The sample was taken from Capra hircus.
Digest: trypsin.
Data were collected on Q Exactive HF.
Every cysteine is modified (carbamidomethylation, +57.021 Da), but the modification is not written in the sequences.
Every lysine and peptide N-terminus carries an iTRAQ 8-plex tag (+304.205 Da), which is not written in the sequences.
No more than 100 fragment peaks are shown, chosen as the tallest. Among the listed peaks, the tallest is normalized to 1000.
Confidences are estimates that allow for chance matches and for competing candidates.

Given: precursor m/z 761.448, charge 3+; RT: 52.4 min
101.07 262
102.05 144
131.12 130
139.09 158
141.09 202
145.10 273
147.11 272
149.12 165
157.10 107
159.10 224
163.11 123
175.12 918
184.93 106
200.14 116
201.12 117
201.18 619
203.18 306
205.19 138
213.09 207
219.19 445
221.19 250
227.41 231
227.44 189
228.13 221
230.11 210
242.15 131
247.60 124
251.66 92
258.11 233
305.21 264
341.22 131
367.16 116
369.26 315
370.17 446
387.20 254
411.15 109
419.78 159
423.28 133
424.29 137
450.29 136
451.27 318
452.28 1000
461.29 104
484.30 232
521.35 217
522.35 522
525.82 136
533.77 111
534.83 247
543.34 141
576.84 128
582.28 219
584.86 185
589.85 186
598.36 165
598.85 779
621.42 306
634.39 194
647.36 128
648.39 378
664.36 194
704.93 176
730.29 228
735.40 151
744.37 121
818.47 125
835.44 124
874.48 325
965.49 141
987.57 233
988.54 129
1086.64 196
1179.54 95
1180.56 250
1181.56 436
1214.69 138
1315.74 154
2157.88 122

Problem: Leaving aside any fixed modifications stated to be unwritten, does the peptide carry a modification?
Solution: The answer is no.

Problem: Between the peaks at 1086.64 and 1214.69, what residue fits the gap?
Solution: Delta = 128.05; match: glutamine (Q) (residue mass 128.06).

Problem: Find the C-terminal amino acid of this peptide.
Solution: Arginine, R.

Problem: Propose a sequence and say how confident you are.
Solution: KTETQVLLNLFPDR
ID confidence: 0.99

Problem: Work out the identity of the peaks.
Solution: Q immonium at 101.07 | E immonium at 102.05 | y1 at 175.12 | internal-QVL at 341.22 | b1(2+) at 369.26 | y3-NH3 at 370.17 | y3 at 387.20 | b2(2+) at 419.78 | b3(2+) at 484.30 | b4-H2O(2+) at 525.82 | b4(2+) at 534.83 | b5-H2O(2+) at 589.85 | b5(2+) at 598.85 | y5 at 647.36 | b6(2+) at 648.39 | b7(2+) at 704.93 | y6-NH3 at 744.37 | y7 at 874.48 | y8 at 987.57 | y9 at 1086.64 | y10 at 1214.69 | y11 at 1315.74
Probable co-eluting peptide: FPDATETDLQELVAK, charge 3, m/z 762.42; its peaks: b3 at 664.36 | b4 at 735.40 | b6 at 965.49 | b8 at 1181.56